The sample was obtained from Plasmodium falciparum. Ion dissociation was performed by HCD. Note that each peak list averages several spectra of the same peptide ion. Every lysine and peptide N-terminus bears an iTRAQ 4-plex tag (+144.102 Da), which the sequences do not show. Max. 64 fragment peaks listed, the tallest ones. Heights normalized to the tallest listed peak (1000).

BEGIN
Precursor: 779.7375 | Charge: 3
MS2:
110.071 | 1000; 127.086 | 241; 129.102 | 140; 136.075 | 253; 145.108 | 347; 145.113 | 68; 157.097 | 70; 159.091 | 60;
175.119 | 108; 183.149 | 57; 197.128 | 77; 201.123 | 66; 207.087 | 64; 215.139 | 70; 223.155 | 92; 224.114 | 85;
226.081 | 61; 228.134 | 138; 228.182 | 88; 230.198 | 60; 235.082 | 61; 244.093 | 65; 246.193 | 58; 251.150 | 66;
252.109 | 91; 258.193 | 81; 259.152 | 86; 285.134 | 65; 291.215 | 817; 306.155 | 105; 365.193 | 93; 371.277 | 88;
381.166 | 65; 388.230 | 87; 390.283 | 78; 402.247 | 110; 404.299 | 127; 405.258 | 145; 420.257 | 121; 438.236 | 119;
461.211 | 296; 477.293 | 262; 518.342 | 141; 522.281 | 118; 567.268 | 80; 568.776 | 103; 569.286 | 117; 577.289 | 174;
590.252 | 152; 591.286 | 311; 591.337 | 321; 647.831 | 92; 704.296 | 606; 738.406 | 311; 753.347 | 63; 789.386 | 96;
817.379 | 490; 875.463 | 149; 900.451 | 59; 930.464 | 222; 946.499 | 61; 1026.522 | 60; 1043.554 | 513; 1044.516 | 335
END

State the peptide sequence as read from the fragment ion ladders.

The precursor ion (m/z 779.7375, charge 3+) has a neutral mass of 2336.191 Da.

y ladder from the C-terminus, baseline water + proton = 19.018:
y1 291.215: +272.197 = K(+144.10)
y2 477.293: +186.078 = W
y3 591.337: +114.044 = N
y4 738.406: +147.069 = F
y5 875.463: +137.057 = H
y6 946.499: +71.036 = A
y7 1043.554: +97.055 = P
The last y ion falls 1293.64 short of MH+, which corresponds to a stretch of undetermined residues

The b ions, taken from the N-terminus, build up from a proton (1.007):
b1 259.152: +258.145 = N with the terminal +144.10
b3 461.211: +202.059 = a gap that may be A + M, or C + V, or D + S (this step gives no order)
b4 590.252: +129.041 = E
b5 704.296: +114.044 = N
b6 817.379: +113.083 = L/I
b7 930.464: +113.085 = L/I
b8 1044.516: +114.052 = N

b 1044.516 plus y 1043.554 differs from the neutral mass plus two protons by 250.14 = a gap that may be H + L/I (this step gives no order)

Sequence with mass gaps: N<gap 202.059>ENLLN<gap 250.14>PAHFNWK. L = Leu or Ile.

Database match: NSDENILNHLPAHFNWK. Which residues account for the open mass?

202.059: SD, 202.059 by calculation
250.14: HL, 250.143 by calculation
Peptide mass: 2336.191 Da (calculated).

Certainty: 99%
Identified fragments: H immonium 110.071, y1 291.215, b5 704.296, y7 1043.554, b6 817.379, whole tag 145.108, b8 1044.516, y3 591.337, y4 738.406, b9++ 591.286, b3 461.211, y2 477.293, b7 930.464, b4 590.252, y5 875.463, internal NI 228.134, y5++ 438.236, y7++ 522.281, internal PAH 306.155, a6 789.386, internal LNH 365.193, internal HL-CO 223.155, b10++ 647.831, internal NH 252.109, b1 259.152, internal NH-CO 224.114, internal PAHFN 567.268, internal HL 251.150, internal HF 285.134, internal EN 244.093, internal PAHFNW 753.347, internal EN-H2O 226.081, y6 946.499, W immonium 159.091